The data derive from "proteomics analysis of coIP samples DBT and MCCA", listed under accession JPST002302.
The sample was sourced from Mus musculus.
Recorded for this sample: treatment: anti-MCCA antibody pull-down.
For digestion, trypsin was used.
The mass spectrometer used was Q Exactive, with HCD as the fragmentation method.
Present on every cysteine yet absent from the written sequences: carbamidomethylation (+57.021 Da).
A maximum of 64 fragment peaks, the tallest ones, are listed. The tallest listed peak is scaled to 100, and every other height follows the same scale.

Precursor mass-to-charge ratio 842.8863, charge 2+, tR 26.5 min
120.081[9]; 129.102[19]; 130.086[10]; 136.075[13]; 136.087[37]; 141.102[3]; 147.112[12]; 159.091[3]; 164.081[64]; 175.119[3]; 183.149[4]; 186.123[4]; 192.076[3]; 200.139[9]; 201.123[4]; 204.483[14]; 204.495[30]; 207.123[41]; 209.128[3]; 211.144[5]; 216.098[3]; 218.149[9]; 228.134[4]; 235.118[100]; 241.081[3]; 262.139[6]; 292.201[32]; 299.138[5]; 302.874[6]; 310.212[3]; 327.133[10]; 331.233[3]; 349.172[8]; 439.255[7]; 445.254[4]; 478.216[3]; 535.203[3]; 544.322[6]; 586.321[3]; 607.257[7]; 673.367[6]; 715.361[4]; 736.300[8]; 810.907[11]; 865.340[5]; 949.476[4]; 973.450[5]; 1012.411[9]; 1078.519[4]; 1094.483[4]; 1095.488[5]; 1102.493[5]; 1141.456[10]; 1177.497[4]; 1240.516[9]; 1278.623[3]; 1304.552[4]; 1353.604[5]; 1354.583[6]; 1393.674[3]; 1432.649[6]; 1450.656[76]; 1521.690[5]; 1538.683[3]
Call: [Delta:H(2)C(2)]-HAPLVEFEEEESDK
Reliability: 0.85
Next best: something unlisted, 0.15
Matched intensity: 70%; Cleavages seen: 13 of 13; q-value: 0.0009; Protein match: Methylcrotonoyl-CoA carboxylase subunit alpha, mitochondrial (Mccc1, Q99MR8); Taxon: Mus musculus; Neutral mass: 1683.758 Da; Residues the ladder does not order: none
What each peak is: [(120.08, "immonium F"), (129.10, "y1-H2O"), (130.09, "y1-NH3"), (136.09, "a1"), (147.11, "y1"), (164.08, "b1"), (183.15, "int(PL-CO)"), (207.12, "a2"), (211.14, "int(PL)"), (235.12, "b2"), (262.14, "y2"), (310.21, "int(PLV)"), (349.17, "y3"), (439.26, "int(PLVE)"), (445.25, "b4"), (478.22, "y4"), (535.20, "int(EFEE)"), (544.32, "b5"), (586.32, "int(PLVEF)"), (607.26, "y5"), (673.37, "b6"), (715.36, "int(PLVEFE)"), (736.30, "y6"), (865.34, "y7"), (949.48, "b8"), (1012.41, "y8"), (1078.52, "b9"), (1141.46, "y9"), (1240.52, "y10"), (1353.60, "y11"), (1432.65, "y12-H2O"), (1450.66, "y12"), (1521.69, "y13")]